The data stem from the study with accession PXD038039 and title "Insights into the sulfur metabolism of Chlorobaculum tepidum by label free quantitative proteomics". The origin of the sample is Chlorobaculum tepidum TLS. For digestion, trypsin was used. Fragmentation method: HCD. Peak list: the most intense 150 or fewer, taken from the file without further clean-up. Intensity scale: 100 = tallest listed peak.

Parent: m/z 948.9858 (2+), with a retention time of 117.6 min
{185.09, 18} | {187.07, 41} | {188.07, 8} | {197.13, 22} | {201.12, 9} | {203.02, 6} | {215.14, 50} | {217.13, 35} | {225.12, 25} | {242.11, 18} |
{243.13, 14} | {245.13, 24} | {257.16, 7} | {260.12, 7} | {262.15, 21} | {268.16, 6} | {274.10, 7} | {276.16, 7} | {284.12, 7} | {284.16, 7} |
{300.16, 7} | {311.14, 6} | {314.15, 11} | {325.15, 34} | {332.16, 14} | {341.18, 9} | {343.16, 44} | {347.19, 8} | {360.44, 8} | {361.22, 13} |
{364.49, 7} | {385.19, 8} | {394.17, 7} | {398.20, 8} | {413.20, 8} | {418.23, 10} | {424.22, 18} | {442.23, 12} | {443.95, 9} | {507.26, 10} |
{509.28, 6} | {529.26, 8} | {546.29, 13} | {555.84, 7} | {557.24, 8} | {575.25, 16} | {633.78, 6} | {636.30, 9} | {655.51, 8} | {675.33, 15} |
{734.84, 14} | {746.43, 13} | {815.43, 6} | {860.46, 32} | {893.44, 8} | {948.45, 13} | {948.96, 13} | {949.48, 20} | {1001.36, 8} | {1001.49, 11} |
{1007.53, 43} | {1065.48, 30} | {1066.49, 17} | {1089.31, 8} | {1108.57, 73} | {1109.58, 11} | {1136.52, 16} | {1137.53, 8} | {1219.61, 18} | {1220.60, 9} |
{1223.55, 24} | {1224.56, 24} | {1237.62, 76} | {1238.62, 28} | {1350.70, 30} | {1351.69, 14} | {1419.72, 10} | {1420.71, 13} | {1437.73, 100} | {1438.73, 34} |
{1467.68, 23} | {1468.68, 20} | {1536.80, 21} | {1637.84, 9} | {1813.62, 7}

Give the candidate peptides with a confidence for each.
{"SATTVSLETFNGSQIVSR": "99%"}

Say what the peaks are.
int TV = 201.12, b3-H2O = 242.11, b3 = 260.12, y2 = 262.15, b4-H2O = 343.16, y3 = 361.22, b5-H2O = 442.23, b6-H2O = 529.26, y8 = 860.46, y9 = 1007.53, y10 = 1108.57, y10 iso1 = 1109.58, y11-H2O = 1219.61, y11 = 1237.62, y11 iso1 = 1238.62, y12 = 1350.70, y12 iso1 = 1351.69, y13-H2O = 1419.72, y13-NH3 = 1420.71, y13 = 1437.73, y13 iso1 = 1438.73, y14 = 1536.80, y15 = 1637.84
Looks chimeric with: EIGEPFSAGDFAEQAAEK (2+, m/z 948.44): b2 = 243.13, y2 = 276.16, b3 = 300.16, y3 = 347.19, y4 = 418.23, y5 = 546.29, y6 = 675.33, y8 = 893.44, y10 = 1065.48, y11 = 1136.52, y12 = 1223.55, y14 = 1467.68